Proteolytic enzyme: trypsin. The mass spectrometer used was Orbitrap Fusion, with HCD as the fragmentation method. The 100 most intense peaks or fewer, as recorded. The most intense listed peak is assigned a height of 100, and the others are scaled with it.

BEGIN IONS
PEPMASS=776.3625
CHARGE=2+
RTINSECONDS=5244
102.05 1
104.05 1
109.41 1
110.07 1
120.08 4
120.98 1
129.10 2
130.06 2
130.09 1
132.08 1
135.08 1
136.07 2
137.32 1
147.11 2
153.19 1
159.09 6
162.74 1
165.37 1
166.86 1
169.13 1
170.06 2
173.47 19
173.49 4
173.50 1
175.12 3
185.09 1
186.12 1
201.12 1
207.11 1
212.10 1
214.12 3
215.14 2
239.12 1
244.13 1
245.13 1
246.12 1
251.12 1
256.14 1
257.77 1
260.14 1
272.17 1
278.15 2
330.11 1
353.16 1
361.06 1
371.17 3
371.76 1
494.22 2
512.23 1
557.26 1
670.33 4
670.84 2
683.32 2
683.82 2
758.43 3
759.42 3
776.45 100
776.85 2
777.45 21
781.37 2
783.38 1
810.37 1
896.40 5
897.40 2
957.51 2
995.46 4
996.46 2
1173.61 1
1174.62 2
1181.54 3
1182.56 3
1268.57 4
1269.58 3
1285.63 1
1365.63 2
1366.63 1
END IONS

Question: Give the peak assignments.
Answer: 147.11 y1, 278.15 y2, 494.22 y4, 781.37 y7, 896.40 y8, 995.46 y9, 1181.54 y10, 1268.57 y11, 1365.63 y12, 371.17 b3, 129.10 y1-18, 130.09 y1-17, 260.14 y2-18, 353.16 b3-18, 256.14 a2, 102.05 immonium E, 104.05 immonium M, 159.09 immonium W, 897.40 y8 iso1, 996.46 y9 iso1, 1269.58 y11 iso1, 1366.63 y12 iso1

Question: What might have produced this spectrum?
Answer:
#1 WPSWVDSSLSEMK, 99%